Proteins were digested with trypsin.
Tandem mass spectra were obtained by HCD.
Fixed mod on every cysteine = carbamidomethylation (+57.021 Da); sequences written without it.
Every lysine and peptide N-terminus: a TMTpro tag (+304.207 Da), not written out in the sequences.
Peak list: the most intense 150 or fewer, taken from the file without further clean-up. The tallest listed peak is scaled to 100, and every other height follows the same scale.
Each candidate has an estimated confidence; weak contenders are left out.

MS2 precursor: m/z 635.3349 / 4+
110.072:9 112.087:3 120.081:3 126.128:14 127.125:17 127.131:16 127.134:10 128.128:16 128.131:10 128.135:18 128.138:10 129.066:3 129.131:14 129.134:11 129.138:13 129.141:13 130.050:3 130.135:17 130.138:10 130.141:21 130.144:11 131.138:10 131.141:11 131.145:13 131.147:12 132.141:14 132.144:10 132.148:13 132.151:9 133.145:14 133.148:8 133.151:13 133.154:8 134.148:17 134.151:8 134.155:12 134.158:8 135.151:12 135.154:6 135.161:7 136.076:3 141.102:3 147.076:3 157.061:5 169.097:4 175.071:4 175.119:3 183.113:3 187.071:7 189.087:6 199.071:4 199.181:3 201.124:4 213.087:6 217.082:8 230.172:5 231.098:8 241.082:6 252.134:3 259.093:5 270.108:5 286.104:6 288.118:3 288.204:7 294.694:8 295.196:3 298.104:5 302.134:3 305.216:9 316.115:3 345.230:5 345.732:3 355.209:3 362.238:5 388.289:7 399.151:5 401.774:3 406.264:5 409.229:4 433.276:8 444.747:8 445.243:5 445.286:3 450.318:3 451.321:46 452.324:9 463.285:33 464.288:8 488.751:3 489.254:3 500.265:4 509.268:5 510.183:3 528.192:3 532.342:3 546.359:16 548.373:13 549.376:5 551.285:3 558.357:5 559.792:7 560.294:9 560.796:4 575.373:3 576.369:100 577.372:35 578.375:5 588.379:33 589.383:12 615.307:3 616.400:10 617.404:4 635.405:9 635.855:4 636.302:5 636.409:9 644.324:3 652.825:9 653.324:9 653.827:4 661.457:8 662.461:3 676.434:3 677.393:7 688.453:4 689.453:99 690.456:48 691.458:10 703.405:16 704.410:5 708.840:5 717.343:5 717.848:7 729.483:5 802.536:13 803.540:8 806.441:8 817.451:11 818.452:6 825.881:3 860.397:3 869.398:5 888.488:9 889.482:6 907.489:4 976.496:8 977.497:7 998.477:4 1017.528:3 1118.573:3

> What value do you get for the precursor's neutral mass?
From (m/z − 1.00728) × 4 we get 2537.310 Da.

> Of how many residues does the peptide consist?
It has 18 residues.

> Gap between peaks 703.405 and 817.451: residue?
The interval measures 114.046 and matches asparagine (N), residue mass 114.043.

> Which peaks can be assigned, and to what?
y1 +K (451.32), y2 +H (588.38), y2^2+ (294.69), y3 +N[+0.9840] (703.41), y4 +N (817.45), y4^2+ (409.23), y5 +A (888.49), y5^2+ (444.75), y6 +E (1017.53), y6^2+ (509.27), y7 +T (1118.57), y7^2+ (559.79), y9^2+ +GE (652.83), y10^2+ +E (717.34), b1 +G (362.24), b2 +T (463.29), b3 +I (576.37), b4 +L (689.45), b5 +I (802.54), y6-H2O^2+ (500.27), y7-NH3^2+ (551.29), y8-H2O^2+ (615.31), b3-H2O (558.36), a3 (548.37), a4 (661.46), internal SS-CO (147.08), internal SS-H2O (157.06), internal SS (175.07), internal IS-H2O (183.11), internal EG (187.07), internal SE-CO (189.09), internal SE-H2O (199.07), internal IS (201.12), internal ET-H2O (213.09), internal SE (217.08), internal ET (231.10), internal EE-H2O (241.08), internal EE (259.09), internal GET-H2O (270.11), internal GET (288.12), internal EEG-H2O (298.10), internal TEA (302.13), internal EEG (316.12), immonium H (110.07), intact tag (305.22), tag reporter (126.13), tag reporter (127.13), tag reporter (127.13), tag reporter (127.13), tag reporter (128.13), tag reporter (128.13), tag reporter (128.14), tag reporter (128.14), tag reporter (129.13), tag reporter (129.13), tag reporter (129.14), tag reporter (129.14), tag reporter (130.14), tag reporter (130.14), tag reporter (130.14), tag reporter (130.14), tag reporter (131.14), tag reporter (131.14), tag reporter (131.15), tag reporter (131.15), tag reporter (132.14), tag reporter (132.14), tag reporter (132.15), tag reporter (132.15), tag reporter (133.15), tag reporter (133.15), tag reporter (133.15), tag reporter (133.15), tag reporter (134.15), tag reporter (134.15), tag reporter (134.16), tag reporter (134.16), tag reporter (135.15), tag reporter (135.15), tag reporter (135.16), y2^2+ isotope (295.20), y1 isotope (452.32), b2 isotope (464.29), a3 isotope (549.38), y7^2+ isotope (560.29), y7^2+ 2nd isotope (560.80), b3 isotope (577.37), b3 2nd isotope (578.38), y2 isotope (589.38), y9^2+ isotope (653.32), y9^2+ 2nd isotope (653.83), a4 isotope (662.46), b4 isotope (690.46), b4 2nd isotope (691.46), y3 isotope (704.41), y10^2+ isotope (717.85), b5 isotope (803.54), y4 isotope (818.45)

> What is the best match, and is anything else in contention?
GTILISSEEGETEANN[+0.9840]HK
Estimated confidence: high, 98%
Other candidates: none close

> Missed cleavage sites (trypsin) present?
There are none.

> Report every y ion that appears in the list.
y1, y2, y3, y4, y5, y6, y7, y9 and y10.

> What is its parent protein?
SUMO-activating enzyme subunit 2 (UBA2, Q9UBT2), residues 487 to 504.

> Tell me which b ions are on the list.
b1, b2, b3, b4 and b5.